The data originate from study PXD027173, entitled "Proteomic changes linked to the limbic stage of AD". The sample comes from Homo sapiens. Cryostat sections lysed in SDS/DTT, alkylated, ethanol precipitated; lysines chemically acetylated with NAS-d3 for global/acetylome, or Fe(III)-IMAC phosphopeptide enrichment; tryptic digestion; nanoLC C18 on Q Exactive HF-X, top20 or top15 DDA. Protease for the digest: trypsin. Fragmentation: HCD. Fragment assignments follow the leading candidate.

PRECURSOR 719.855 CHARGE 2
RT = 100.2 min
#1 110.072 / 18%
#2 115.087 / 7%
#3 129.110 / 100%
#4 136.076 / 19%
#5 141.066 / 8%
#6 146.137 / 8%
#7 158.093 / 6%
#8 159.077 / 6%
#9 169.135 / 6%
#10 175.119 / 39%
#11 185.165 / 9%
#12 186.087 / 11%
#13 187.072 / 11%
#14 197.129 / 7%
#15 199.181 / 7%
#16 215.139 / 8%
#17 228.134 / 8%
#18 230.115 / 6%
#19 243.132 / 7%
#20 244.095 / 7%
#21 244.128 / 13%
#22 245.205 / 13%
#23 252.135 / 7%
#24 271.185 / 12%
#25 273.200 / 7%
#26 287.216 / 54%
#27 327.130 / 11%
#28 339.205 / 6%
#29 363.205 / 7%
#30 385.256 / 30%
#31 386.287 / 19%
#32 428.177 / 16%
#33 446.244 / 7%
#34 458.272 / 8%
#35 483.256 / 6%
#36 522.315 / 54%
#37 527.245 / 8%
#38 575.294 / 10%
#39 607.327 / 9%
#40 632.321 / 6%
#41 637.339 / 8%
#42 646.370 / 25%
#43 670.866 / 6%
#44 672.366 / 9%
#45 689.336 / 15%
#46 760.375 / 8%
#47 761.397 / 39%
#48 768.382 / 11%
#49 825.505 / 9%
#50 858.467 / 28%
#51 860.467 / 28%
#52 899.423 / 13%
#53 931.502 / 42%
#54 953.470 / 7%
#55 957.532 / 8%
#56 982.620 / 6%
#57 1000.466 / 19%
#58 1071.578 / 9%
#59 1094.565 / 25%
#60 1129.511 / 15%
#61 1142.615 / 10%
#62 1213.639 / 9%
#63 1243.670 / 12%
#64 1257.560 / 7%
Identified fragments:
- y1 +R, 175.12
- y5, 646.37
- y6 +D, 761.40
- y7 +V, 860.47
- y8 +A, 931.50
- y9 +Y, 1094.57
- b2 +AD, 187.07
- b3 +G, 244.10
- y1-NH3, 158.09
- b4-H2O, 327.13
- a2, 159.08
- Y immonium, 136.08
Likeliest peptide: ADGTYAVDMQVLR [0.99]
Calculated monoisotopic mass: 1437.6922 Da
Matched intensity: 27%
Cleavages seen: 8 of 12
Protein: Synapsin-2 (SYN2, Q92777)
Taxon: Homo sapiens